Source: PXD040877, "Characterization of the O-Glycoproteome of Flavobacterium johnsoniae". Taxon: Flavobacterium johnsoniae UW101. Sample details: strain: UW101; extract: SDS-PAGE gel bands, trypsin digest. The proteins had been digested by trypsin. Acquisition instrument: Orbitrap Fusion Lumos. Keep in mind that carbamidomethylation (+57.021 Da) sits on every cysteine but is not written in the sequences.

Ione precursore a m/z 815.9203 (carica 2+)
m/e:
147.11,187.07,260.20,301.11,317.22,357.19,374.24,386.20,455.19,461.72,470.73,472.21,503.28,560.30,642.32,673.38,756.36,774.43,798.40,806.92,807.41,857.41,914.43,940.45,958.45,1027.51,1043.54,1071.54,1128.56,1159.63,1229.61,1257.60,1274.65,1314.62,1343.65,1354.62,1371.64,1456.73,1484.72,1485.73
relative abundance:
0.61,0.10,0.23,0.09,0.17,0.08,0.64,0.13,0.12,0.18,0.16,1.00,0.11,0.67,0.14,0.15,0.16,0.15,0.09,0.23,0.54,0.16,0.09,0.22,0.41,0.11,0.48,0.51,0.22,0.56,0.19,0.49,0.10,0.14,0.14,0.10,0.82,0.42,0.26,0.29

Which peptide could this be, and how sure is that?
1. RAEDGLNTTIGEGGIK	0.99

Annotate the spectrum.
147.11 -> y1, 260.20 -> y2, 317.22 -> y3, 374.24 -> y4, 503.28 -> y5, 560.30 -> y6, 673.38 -> y7, 774.43 -> y8, 1159.63 -> y12, 1274.65 -> y13, 357.19 -> b3, 472.21 -> b4, 642.32 -> b6, 756.36 -> b7, 857.41 -> b8, 958.45 -> b9, 1071.54 -> b10, 1128.56 -> b11, 1257.60 -> b12, 1314.62 -> b13, 1371.64 -> b14, 1484.72 -> b15, 1456.73 -> y15-H2O, 455.19 -> b4-NH3, 940.45 -> b9-H2O, 470.73 -> b9-H2O 2+, 1354.62 -> b14-NH3, 1043.54 -> a10, 1229.61 -> a12, 1343.65 -> a14, 806.92 -> p-H2O 2+, 807.41 -> p-NH3 2+, 187.07 -> int. GE, 301.11 -> int. GEGG, 386.20 -> int. GLNT, 1485.73 -> b15 13C